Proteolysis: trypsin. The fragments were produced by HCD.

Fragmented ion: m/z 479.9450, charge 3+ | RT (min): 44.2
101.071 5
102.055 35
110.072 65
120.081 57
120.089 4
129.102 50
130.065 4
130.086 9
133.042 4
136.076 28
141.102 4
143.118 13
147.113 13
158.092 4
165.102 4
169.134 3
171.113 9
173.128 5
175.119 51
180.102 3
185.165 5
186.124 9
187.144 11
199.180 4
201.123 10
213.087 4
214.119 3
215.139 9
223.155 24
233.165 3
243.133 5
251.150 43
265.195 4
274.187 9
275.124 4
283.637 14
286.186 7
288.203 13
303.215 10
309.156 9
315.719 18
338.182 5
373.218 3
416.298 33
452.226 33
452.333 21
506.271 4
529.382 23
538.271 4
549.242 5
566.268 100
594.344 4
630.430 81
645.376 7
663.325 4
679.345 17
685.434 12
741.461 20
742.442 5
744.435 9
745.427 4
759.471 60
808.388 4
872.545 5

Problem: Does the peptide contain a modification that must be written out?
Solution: No reportable modification.

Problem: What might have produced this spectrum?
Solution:
1) HLSNNLETLLKR (99%)

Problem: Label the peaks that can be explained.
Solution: {"imm. E": 102.055, "imm. H": 110.072, "y1-NH3": 158.092, "LS-CO internal": 173.128, "y1": 175.119, "TL-CO internal": 187.144, "LS internal": 201.123, "TL internal": 215.139, "a2": 223.155, "LE internal": 243.133, "b2": 251.150, "y4^2": 265.195, "b5-NH3^2": 275.124, "b5^2": 283.637, "y2-NH3": 286.186, "y2": 303.215, "y5^2": 315.719, "b3": 338.182, "y3": 416.298, "b4": 452.226, "y4": 529.382, "a5": 538.271, "b5-NH3": 549.242, "b5": 566.268, "y10^2": 594.344, "y5": 630.430, "b6": 679.345, "y6-H2O": 741.461, "y6-NH3": 742.442, "y6": 759.471, "b7": 808.388}

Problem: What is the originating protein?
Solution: F-box/WD repeat-containing protein 2 (FBXW2, Q9UKT8), residues 43 to 54.